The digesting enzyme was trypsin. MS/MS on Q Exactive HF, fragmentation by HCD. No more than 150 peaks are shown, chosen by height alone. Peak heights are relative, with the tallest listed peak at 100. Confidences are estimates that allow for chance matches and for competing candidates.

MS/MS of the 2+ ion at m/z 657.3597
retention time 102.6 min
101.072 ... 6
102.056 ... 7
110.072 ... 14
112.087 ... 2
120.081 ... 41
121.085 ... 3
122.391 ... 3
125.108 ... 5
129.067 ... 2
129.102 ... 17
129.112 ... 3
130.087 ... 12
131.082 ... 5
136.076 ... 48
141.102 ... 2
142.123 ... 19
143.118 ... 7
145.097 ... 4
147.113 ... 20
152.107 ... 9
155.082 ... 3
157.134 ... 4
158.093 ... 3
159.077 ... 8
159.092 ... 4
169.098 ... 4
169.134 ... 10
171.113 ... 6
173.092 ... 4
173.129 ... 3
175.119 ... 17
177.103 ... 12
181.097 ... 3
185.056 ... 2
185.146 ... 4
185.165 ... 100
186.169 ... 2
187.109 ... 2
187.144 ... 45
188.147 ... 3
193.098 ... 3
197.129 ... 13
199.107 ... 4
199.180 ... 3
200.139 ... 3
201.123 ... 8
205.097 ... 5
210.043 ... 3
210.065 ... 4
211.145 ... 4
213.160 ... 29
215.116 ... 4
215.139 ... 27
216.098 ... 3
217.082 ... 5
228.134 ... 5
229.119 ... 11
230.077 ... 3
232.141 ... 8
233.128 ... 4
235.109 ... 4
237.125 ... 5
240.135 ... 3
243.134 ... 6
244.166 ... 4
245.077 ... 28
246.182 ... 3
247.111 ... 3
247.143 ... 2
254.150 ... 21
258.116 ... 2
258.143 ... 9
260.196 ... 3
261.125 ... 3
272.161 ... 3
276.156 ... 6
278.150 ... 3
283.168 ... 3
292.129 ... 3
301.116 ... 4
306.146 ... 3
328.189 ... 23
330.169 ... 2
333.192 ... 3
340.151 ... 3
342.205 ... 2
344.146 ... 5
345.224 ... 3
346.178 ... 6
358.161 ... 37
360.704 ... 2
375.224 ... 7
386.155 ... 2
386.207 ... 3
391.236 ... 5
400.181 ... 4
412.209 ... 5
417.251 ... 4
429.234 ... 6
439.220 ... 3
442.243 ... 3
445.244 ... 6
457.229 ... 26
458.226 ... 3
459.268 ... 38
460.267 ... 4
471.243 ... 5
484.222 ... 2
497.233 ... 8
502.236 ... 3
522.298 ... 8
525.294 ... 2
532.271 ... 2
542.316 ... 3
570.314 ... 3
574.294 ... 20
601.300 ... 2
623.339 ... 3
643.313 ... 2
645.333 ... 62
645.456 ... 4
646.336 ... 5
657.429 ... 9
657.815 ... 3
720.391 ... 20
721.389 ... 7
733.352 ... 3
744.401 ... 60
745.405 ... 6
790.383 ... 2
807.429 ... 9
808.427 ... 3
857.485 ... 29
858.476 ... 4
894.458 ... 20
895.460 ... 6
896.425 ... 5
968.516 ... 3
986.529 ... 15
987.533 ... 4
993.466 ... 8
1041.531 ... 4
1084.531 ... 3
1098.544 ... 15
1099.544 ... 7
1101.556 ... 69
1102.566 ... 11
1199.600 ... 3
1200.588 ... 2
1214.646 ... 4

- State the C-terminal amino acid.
  Arginine (R).

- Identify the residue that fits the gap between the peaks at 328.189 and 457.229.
  Observed 129.040, residue mass 129.043, matched to glutamate (E).

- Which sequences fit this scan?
  VIDELVADNIGR
Confidence in the match: near certain

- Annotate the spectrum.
  - 175.119: y1
- 232.141: y2
- 345.224: y3
- 459.268: y4
- 574.294: y5
- 645.333: y6
- 744.401: y7
- 857.485: y8
- 986.529: y9
- 1101.556: y10
- 1214.646: y11
- 213.160: b2
- 328.189: b3
- 457.229: b4
- 570.314: b5
- 158.093: y1-NH3
- 215.116: y2-NH3
- 442.243: y4-NH3
- 968.516: y9-H2O
- 1084.531: y10-NH3
- 439.220: b4-H2O
- 185.165: a2
- 429.234: a4
- 542.316: a5
- 143.118: int. VA-CO
- 171.113: int. VA
- 200.139: int. NI-CO
- 201.123: int. ID-CO
- 215.139: int. EL-CO
- 217.082: int. DE-CO
- 228.134: int. NI
- 229.119: int. ID
- 230.077: int. DN
- 243.134: int. EL
- 245.077: int. DE
- 301.116: int. ADN
- 340.151: int. IDE-H2O
- 342.205: int. ELV
- 358.161: int. IDE
- 400.181: int. VADN
- 471.243: int. IDEL
- 102.056: imm(E)
- 112.087: imm(R-NH3)
- 129.112: imm(R)
- 186.169: a2 isotope
- 460.267: y4 isotope
- 646.336: y6 isotope
- 745.405: y7 isotope
- 987.533: y9 isotope
- 1102.566: y10 isotope

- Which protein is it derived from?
  NEPrilysin metallopeptidase family (nep-23, Q9U2T1, Caenorhabditis elegans), residues 610 to 621.

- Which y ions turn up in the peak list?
  y1, y2, y3, y4, y5, y6, y7, y8, y9, y10 and y11.

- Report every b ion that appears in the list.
  b2, b3, b4 and b5.

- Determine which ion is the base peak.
  m/z 185.165 is identified as a2, representing the first 2 residues (VI), charge 1+, minus CO.